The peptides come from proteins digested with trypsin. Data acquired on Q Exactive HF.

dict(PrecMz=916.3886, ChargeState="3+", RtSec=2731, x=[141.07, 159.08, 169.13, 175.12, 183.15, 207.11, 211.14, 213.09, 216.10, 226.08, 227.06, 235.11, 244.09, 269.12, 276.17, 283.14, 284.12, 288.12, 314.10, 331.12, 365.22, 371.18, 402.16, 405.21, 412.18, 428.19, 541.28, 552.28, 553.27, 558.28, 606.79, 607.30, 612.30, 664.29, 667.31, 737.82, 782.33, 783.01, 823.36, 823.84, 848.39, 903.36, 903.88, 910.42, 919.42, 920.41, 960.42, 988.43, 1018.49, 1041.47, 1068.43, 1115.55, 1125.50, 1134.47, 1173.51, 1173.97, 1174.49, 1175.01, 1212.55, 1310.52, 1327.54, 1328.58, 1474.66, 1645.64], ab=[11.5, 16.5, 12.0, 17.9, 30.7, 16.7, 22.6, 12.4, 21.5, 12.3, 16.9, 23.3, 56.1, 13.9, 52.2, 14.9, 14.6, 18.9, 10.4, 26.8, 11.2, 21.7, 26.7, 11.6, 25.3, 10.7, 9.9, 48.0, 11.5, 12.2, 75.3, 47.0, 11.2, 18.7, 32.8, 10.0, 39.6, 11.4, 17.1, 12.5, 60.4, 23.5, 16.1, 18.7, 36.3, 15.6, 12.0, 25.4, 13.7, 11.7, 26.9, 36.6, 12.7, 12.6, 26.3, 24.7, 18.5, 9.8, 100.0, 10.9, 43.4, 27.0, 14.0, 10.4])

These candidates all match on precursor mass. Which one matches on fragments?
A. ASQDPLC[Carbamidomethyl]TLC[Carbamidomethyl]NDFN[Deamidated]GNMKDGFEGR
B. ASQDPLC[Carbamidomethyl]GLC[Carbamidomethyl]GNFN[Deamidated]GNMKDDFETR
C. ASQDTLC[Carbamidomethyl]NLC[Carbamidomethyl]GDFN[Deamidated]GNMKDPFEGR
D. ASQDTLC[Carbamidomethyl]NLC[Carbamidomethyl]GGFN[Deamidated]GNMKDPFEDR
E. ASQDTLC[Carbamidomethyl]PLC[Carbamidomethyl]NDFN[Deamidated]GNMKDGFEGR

B, sequence ASQDPLC[Carbamidomethyl]GLC[Carbamidomethyl]GNFN[Deamidated]GNMKDDFETR. Matched ions (b and y): 8 for A, 21 for B, 4 for C, 4 for D and 5 for E.

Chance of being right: 98%
Assigned peaks:
y10: 1212.55
int QD: 244.09
y2: 276.17
y4: 552.28
y11: 1327.54
y6: 782.33
y5: 667.31
int PL-CO: 183.15
y18²⁺: 1068.43
b4: 402.16
y20²⁺: 1173.51
y17²⁺: 988.43
y15²⁺: 903.36
int PL: 211.14
int PLC[Carbamidomethyl]: 371.18
int SQ: 216.10
y11²⁺: 664.29
y7: 910.42
y1: 175.12
y14²⁺: 823.36
b2: 159.08
y12: 1474.66
b3-H2O: 269.12
int DP: 213.09
y8: 1041.47
y3: 405.21
b2-H2O: 141.07
b6: 612.30
y11-NH3: 1310.52
y12²⁺: 737.82